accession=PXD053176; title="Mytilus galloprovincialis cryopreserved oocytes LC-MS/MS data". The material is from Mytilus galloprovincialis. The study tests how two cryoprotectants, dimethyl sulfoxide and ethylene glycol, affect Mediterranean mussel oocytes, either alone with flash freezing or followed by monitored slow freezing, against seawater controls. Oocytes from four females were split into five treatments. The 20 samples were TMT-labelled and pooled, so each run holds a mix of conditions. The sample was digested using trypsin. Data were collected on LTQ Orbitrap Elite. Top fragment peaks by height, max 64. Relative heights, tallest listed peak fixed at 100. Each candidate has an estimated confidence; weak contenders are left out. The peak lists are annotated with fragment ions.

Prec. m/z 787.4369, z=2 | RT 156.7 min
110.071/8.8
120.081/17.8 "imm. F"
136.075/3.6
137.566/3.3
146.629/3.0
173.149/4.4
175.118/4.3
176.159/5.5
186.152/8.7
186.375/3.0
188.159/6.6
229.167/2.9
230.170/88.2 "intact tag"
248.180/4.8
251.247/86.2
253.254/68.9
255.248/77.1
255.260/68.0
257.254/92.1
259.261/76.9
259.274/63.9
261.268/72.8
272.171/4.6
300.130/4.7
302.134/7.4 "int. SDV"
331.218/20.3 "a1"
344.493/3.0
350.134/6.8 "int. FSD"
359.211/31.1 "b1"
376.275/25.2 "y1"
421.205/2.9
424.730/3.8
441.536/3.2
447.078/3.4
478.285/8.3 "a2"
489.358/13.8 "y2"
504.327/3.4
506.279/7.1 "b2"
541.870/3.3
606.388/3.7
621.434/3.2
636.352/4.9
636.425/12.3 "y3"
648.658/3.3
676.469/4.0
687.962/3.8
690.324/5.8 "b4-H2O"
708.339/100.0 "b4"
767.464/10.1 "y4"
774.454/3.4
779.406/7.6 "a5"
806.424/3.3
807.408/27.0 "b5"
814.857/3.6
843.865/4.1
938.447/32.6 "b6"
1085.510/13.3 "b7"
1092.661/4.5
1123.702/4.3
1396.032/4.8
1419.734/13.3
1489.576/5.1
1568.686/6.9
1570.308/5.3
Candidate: [TMT6plex]-EFSDVMFLK[TMT6plex]
Assignment confidence: secure
Modified residues: a TMT 6/10/11-plex tag on the N-terminus and a TMT 6/10/11-plex tag on K9; Theoretical neutral mass: 1572.8627 Da; Precursor mass error: -2.2 ppm; Share of listed intensity explained: 36%; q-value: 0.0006; From protein: Thioredoxin (MGAL_10B075704, A0A8B6HLR6); Position in protein: 51-59; Organism: Mytilus galloprovincialis; Order not fixed by the main ion series: S3-D4